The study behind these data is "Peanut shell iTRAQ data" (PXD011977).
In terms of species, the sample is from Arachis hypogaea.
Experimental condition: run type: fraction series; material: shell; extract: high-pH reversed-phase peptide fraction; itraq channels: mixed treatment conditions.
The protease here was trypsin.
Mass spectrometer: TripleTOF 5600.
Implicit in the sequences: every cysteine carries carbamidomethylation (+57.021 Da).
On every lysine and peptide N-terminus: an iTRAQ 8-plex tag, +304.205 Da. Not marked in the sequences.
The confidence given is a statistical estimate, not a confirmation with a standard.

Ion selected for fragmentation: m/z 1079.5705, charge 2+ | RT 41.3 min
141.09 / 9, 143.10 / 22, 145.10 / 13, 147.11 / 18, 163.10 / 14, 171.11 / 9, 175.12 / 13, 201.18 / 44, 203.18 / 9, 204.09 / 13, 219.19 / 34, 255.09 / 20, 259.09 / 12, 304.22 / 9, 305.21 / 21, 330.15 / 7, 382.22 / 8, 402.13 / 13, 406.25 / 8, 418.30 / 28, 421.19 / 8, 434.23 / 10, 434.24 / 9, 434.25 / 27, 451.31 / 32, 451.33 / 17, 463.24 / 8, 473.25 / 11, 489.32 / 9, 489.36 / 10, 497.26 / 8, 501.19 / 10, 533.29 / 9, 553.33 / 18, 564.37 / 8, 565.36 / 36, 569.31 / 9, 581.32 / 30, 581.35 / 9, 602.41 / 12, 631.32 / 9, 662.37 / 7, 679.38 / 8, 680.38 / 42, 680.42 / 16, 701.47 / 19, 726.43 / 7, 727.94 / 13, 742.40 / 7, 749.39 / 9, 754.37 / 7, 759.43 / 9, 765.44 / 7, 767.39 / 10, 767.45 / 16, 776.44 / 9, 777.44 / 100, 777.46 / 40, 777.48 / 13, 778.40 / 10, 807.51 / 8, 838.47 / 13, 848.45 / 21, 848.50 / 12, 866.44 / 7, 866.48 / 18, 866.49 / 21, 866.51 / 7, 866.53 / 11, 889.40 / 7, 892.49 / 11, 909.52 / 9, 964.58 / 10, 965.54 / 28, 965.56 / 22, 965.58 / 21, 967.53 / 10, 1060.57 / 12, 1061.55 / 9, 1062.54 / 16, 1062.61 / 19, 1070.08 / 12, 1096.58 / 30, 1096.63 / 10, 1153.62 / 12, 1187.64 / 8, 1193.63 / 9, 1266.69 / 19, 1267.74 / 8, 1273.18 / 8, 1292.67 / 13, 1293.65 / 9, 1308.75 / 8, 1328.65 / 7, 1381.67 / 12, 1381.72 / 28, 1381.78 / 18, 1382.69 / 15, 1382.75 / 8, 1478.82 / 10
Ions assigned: 451.31 = y1; 565.36 = y2; 777.44 = y4; 1193.63 = y8; 1292.67 = y9; 434.25 = b1; 581.32 = b2; 680.38 = b3; 866.49 = b5; 965.56 = b6; 1096.58 = b7; 1153.62 = b8; 1266.69 = b9; 1381.72 = b10; 662.37 = y3-18; 759.43 = y4-18; 406.25 = a1; 553.33 = a2; 305.21 = intact tag
Ranking:
- EFVSVVMGIDPDNK | 0.99
Formula: C82[13C]14H156N22[15N]2O29S; Mass error: -15.6 ppm; Bonds covered: 11 of 13; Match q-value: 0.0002; Stretches of unproven order: S4-V5, P11-D12